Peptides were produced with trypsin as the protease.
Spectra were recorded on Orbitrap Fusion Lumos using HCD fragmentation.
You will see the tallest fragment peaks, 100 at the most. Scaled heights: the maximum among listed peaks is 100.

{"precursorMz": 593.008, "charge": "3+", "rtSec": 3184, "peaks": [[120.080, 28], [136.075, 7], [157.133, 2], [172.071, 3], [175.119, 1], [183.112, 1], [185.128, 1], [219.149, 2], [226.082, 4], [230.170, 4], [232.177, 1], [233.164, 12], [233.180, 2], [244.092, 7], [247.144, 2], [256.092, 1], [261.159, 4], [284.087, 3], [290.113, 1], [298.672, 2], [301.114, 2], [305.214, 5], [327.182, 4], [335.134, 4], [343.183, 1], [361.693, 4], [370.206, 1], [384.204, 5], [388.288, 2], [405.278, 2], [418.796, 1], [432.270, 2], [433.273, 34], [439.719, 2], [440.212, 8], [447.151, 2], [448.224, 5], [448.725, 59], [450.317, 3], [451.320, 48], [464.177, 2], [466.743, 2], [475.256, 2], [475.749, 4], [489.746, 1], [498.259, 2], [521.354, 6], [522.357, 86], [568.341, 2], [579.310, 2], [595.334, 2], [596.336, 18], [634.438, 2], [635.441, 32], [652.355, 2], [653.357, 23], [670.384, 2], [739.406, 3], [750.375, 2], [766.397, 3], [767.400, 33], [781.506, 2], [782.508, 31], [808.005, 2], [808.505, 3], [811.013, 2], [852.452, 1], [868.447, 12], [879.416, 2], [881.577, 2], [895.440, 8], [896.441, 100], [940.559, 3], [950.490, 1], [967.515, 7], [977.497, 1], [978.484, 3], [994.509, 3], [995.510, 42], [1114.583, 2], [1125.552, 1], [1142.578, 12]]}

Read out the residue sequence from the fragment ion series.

For precursor m/z 593.008 and charge 3+: neutral mass 1776.002 Da.

y series, read from the C-terminus, beginning at water plus a proton (19.018):
y1 451.320: +432.302 = K(+304.21)
y2 522.357: +71.037 = A
y3 635.441: +113.084 = L/I
y4 782.508: +147.067 = F
y5 881.577: +99.069 = V
Spacing between the final y ion and MH+: 895.43 = a gap, left open

b series, N-terminal end first, starting from the mass of a proton (1.007):
b1 433.273: +432.266 = Q with the terminal +304.21
b2 596.336: +163.063 = Y
b3 653.357: +57.021 = G
b4 767.400: +114.043 = N
b5 896.441: +129.041 = E
b6 995.510: +99.069 = V
b7 1142.578: +147.068 = F
Mass difference, last b ion to MH+ minus H2O: 616.42 = a gap, left open

(tmtpro)-QYGNEVFLAK(tmtpro), calculated mass 1776.007 Da, is the peptide that was matched. Caveat: nothing in these steps tells L from I.

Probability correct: 99%
Fragment annotation: {"b5": 896.441, "y2": 522.357, "y1": 451.320, "b6": 995.510, "b1": 433.273, "b4": 767.400, "y3": 635.441, "y4": 782.508, "Imm-F": 120.080, "b3": 653.357, "b2": 596.336, "b7": 1142.578, "FL-CO internal": 233.164, "a5": 868.447, "Imm-Y": 136.075, "NE internal": 244.092, "a6": 967.515, "whole tag": 305.214, "FL internal": 261.159, "YGN internal": 335.134, "NE-H2O internal": 226.082, "GN internal": 172.071, "b6-NH3": 978.484, "a4": 739.406, "YGNE internal": 464.177, "GNE internal": 301.114, "a2": 568.341, "a7": 1114.583, "a1": 405.278, "b2-NH3": 579.310, "VF-CO internal": 219.149, "y5": 881.577, "b5-NH3": 879.416, "VF internal": 247.144, "LA-CO internal": 157.133, "b4-NH3": 750.375, "b6-H2O": 977.497, "b7-NH3": 1125.552, "LA internal": 185.128}